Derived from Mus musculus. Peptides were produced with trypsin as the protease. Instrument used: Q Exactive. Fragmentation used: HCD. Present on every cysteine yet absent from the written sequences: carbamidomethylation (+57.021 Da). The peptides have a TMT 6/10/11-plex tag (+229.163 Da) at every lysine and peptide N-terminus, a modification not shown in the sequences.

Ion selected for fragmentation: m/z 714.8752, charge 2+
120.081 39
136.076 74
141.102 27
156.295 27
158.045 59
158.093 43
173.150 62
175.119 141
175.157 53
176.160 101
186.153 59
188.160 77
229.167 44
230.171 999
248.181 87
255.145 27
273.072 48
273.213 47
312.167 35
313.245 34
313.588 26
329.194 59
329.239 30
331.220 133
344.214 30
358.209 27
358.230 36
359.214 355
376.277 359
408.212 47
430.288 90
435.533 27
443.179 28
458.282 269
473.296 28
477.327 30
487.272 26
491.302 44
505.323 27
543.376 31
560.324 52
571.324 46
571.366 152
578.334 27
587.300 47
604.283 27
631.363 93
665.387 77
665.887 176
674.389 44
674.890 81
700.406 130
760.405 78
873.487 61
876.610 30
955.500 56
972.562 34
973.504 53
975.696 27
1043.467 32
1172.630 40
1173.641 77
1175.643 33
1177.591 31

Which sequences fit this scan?
EVIEAS(ph)DK 99%

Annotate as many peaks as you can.
376.277 is y1 +K; 491.302 is y2 +D; 359.214 is b1 +E; 458.282 is b2 +V; 571.366 is b3 +I; 700.406 is b4 +E; 473.296 is y2-H2O; 560.324 is y3-H3PO4; 631.363 is y4-H3PO4; 760.405 is y5-H3PO4; 873.487 is y6-H3PO4; 972.562 is y7-H3PO4; 955.500 is b7-H3PO4; 331.220 is a1; 430.288 is a2; 543.376 is a3; 665.887 is precursor-H3PO4++; 230.171 is intact tag

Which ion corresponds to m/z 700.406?
The ion observed at m/z 700.406 is b4. It represents the first 4 residues (EVIE), charge 1+.

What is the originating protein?
Serine/threonine-protein kinase PRP4 homolog (Prp4k, Q61136), residues 83 to 90; number of other genes with the same peptide: 1.

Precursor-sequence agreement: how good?
The error is +3.1 ppm, given a calculated m/z of 714.8730.

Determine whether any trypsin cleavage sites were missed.
Missed sites: 0.